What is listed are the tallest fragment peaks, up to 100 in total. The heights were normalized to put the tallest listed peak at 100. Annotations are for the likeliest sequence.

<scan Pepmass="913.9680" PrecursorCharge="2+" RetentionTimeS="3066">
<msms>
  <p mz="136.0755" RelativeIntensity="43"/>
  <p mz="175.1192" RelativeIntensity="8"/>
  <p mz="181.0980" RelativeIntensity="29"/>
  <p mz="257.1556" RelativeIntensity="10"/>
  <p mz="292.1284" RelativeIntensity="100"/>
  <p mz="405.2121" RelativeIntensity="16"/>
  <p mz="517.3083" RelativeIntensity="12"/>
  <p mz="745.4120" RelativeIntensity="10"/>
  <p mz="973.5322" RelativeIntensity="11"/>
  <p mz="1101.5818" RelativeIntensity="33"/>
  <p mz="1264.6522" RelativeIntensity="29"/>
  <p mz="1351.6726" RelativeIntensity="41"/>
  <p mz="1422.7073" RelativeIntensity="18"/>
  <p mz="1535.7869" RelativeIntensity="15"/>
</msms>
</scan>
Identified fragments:
175.1192  y1+
517.3083  y4+
745.4120  y6+
973.5322  y8+
1101.5818  y9+
1264.6522  y10+
1351.6726  y11+
1422.7073  y12+
1535.7869  y13+
292.1284  b2+
405.2121  b3+
136.0755  immonium Y
Suggested sequence: YQIASYQEVLDLTQR
Certainty: 99%
Modifications: none
Molecular formula: C81H127N21O27
Bond coverage: 9 of 14
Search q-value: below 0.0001
Protein: glycerophosphodiester phosphodiesterase (RAM_46605, A0A9R0UEA7)
Protein positions: 160-174
Precursor neutral mass: 1825.921 Da

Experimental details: Species of origin: Amycolatopsis mediterranei S699. Sample conditions: material: cells. The protein sample was treated with trypsin for digestion. Instrument of acquisition: Q Exactive.